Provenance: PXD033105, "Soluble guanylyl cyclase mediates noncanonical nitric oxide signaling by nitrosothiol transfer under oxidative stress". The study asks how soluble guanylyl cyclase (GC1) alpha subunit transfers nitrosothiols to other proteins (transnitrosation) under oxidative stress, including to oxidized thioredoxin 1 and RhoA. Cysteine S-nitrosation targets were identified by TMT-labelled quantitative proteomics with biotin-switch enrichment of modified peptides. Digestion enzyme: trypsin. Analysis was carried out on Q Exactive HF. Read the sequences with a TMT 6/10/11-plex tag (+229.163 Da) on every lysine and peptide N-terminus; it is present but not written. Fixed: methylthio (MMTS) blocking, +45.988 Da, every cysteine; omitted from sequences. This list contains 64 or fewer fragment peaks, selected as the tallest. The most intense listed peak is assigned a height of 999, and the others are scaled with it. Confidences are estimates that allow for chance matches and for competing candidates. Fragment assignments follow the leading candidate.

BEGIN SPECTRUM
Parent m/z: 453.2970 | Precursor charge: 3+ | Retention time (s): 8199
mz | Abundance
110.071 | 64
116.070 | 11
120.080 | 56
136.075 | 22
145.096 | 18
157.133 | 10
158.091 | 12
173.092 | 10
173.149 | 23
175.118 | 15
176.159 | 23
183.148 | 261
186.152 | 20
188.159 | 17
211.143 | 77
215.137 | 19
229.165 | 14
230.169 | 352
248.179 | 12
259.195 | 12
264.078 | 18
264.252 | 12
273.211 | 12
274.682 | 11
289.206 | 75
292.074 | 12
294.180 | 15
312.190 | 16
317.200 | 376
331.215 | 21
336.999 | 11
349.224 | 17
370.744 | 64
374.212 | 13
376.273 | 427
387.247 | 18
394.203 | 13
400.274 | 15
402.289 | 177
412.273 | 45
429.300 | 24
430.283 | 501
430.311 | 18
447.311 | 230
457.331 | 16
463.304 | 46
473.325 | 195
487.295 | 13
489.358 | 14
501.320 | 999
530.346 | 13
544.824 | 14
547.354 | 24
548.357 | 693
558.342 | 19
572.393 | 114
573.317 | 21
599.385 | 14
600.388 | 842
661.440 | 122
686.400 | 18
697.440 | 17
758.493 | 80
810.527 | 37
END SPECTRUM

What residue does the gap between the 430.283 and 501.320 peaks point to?
The peaks are 71.037 apart, matching alanine (A) with residue mass 71.037.

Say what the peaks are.
376.273 -> y1 +K | 447.311 -> y2 +A | 548.357 -> y3 +T | 274.682 -> y3²⁺ | 661.440 -> y4 +I | 758.493 -> y5 +P | 317.200 -> b1 +S | 430.283 -> b2 +L | 501.320 -> b3 +A | 600.388 -> b4 +V | 697.440 -> b5 +P | 810.527 -> b6 +I | 429.300 -> y2-H2O | 530.346 -> y3-H2O | 370.744 -> y5-H2O²⁺ | 412.273 -> b2-H2O | 289.206 -> a1 | 402.289 -> a2 | 473.325 -> a3 | 572.393 -> a4 | 145.096 -> TA-CO internal | 173.092 -> TA internal | 183.148 -> PI-CO internal | 211.143 -> PI internal | 215.137 -> IT internal | 294.180 -> PIT-H2O internal | 312.190 -> PIT internal | 230.169 -> intact tag

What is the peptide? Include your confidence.
SLAVPITAK, firm

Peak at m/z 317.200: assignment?
The identity of the m/z 317.200 peak is b1: the first residue (S), charge 1+.

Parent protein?
Titin (Ttn, A0A8I5ZUN3, Rattus norvegicus), residues 23541 to 23549.